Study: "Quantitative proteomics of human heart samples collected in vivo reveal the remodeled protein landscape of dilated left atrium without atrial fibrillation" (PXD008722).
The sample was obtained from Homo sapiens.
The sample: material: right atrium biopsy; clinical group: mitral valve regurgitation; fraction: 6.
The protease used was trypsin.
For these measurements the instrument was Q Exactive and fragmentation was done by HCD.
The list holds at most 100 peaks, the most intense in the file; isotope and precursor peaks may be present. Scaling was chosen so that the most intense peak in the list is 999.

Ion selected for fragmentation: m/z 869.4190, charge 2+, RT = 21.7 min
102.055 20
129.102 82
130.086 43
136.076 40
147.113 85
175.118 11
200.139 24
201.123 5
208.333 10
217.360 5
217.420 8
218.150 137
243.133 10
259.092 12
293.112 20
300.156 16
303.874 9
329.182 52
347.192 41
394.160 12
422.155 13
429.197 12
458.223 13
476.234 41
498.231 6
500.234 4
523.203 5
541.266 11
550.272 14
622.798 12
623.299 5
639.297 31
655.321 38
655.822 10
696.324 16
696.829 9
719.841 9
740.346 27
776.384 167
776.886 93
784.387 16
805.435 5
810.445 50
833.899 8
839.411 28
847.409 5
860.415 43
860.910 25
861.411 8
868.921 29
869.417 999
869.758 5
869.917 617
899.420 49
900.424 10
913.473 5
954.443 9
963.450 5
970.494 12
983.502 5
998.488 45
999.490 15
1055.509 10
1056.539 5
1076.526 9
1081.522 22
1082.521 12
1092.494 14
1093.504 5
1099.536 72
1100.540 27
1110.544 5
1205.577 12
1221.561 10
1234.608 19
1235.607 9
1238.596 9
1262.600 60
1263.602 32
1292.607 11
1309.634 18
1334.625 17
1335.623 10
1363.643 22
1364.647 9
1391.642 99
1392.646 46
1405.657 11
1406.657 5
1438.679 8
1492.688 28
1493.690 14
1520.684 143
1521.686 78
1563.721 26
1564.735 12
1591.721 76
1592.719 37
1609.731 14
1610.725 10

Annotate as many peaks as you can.
147.113 y1+ +K | 218.150 y2+ +A | 347.192 y3+ +E | 476.234 y4+ +E | 639.297 y5+ +Y | 740.346 y6+ +T | 839.411 y7+ +V | 954.443 y8+ +D | 1110.544 y9+ +R | 1238.596 y10+ +Q | 1309.634 y11+ +A | 655.321 y11++ | 1438.679 y12+ +E | 719.841 y12++ | 776.384 y13++ +L | 833.899 y14++ +D | 300.156 b3+ +ADL | 429.197 b4+ +E | 500.234 b5+ +A | 784.387 b7+ +QR | 899.420 b8+ +D | 998.488 b9+ +V | 1099.536 b10+ +T | 550.272 b10++ | 1262.600 b11+ +Y | 1391.642 b12+ +E | 696.324 b12++ | 1520.684 b13+ +E | 1591.721 b14+ +A | 129.102 y1-H2O+ | 130.086 y1-NH3+ | 200.139 y2-H2O+ | 201.123 y2-NH3+ | 329.182 y3-H2O+ | 458.223 y4-H2O+ | 1292.607 y11-NH3+ | 1081.522 b10-H2O+ | 541.266 b10-H2O++ | 622.798 b11-H2O++ | 970.494 a9+ | 1234.608 a11+ | 1363.643 a12+ | 1492.688 a13+ | 1563.721 a14+ | 860.415 precursor-H2O++ | 869.417 precursor++ | 243.133 int(LE) | 259.092 int(EE) | 293.112 int(YE) | 394.160 int(TYE) | 422.155 int(YEE) | 523.203 int(TYEE) | 102.055 imm(E) | 136.076 imm(Y) | 623.299 b11-H2O++ M+1 | 655.822 y11++ M+1 | 696.829 b12++ M+1 | 776.886 y13++ M+1 | 860.910 precursor-H2O++ M+1 | 861.411 precursor-H2O++ M+2 | 869.917 precursor++ M+1 | 900.424 b8+ M+1 | 999.490 b9+ M+1 | 1082.521 b10-H2O+ M+1 | 1100.540 b10+ M+1 | 1235.607 a11+ M+1 | 1263.602 b11+ M+1 | 1364.647 a12+ M+1 | 1392.646 b12+ M+1 | 1493.690 a13+ M+1 | 1521.686 b13+ M+1 | 1564.735 a14+ M+1 | 1592.719 b14+ M+1

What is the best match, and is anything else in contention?
ADLEAQRDVTYEEAK [99%]

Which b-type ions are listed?
b3, b4, b5, b7, b8, b9, b10, b11, b12, b13 and b14.